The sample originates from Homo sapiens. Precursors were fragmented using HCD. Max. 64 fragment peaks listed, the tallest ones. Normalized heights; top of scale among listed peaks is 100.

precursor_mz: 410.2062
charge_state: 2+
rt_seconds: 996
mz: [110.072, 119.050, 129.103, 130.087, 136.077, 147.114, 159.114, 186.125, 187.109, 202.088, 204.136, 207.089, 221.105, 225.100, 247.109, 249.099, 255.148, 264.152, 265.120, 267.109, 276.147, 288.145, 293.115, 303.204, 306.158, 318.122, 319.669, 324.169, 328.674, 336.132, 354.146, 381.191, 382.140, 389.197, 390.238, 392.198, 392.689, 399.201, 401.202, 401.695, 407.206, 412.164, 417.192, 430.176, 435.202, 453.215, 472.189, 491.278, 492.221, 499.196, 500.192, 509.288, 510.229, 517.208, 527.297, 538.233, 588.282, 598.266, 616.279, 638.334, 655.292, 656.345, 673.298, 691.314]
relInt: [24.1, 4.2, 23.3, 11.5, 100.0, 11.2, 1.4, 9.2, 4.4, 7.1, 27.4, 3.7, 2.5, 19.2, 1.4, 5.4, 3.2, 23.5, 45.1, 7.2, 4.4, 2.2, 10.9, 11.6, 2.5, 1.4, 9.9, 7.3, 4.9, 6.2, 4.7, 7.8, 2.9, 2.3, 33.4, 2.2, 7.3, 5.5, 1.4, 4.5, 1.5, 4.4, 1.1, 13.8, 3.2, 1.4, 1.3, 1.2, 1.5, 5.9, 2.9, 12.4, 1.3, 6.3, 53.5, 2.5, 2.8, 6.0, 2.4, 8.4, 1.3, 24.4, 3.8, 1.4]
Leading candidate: YEHSVGK (99%)
Modified residues: none
Molecular formula: C36H54N10O12
Precursor mass error: +6.8 ppm
Matched intensity: 90%
Bond coverage: 6 of 6
Source protein: Perilipin-5 (PLIN5, Q00G26)
Species: Homo sapiens
Precursor neutral mass: 818.398 Da
Peak assignments:
  136.08 immonium Y
  527.30 y5
  265.12 a2
  390.24 y4
  204.14 y2
  656.35 y6
  110.07 immonium H
  264.15 y5^2+
  129.10 y1-18
  225.10 internal-HS
  430.18 b3
  509.29 y5-18
  303.20 y3
  130.09 y1-17
  147.11 y1
  293.12 b2
  319.67 y6-18^2+
  186.13 y2-18
  638.33 y6-18
  381.19 internal-HSVG
  324.17 internal-HSV
  267.11 internal-EH
  517.21 b4
  336.13 internal-EHS-18
  598.27 b5-18
  499.20 b4-18
  249.10 internal-EH-18
  328.67 y6^2+
  354.15 internal-EHS
  401.70 parent-17^2+
  412.16 b3-18
  187.11 y2-17
  673.30 b6
  207.09 internal-HS-18
  255.15 y5-18^2+
  588.28 a5
  306.16 internal-HSV-18
  616.28 b5
  453.22 internal-EHSV
  401.20 parent-18^2+
  655.29 b6-18